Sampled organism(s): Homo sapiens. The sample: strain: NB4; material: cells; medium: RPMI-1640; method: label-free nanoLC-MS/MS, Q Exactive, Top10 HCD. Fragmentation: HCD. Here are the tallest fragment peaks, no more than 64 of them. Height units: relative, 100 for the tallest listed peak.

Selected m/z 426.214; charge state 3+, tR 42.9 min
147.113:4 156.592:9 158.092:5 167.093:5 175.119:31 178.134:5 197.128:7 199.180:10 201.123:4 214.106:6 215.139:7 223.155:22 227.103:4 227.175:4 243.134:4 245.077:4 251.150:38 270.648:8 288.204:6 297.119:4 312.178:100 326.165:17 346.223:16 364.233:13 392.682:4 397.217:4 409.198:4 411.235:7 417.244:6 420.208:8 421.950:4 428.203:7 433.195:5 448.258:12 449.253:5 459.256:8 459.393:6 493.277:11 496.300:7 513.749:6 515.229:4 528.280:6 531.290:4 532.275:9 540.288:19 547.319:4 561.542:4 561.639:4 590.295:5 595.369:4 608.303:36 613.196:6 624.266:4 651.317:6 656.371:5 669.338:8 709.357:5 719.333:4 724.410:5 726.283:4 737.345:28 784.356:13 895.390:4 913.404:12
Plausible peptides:
  HLLEDELDHR: confident, 99%
Modifications: none | Elemental formula: C54H85N17O19 | Calculated mass: 1275.6208 Da | Intensity explained: 71% | Bond coverage: 8 of 9
Peak assignments: y2++ at 156.592; y1-NH3 at 158.092; y1 at 175.119; internal LL-CO at 199.180; y3++ at 214.106; internal LE-CO at 215.139; a2 at 223.155; internal LL at 227.175; internal LE at 243.134; internal ED at 245.077; b2 at 251.150; y4++ at 270.648; y2 at 312.178; y5-H2O++ at 326.165; b3-H2O at 346.223; b3 at 364.233; y6++ at 392.682; y3-H2O at 409.198; parent-H2O+++ at 420.208; b4 at 493.277; y8++ at 513.749; y4 at 540.288; b5-H2O at 590.295; b5 at 608.303; y5-H2O at 651.317; b6-H2O at 719.333; b6 at 737.345; y6 at 784.356; y7-H2O at 895.390; y7 at 913.404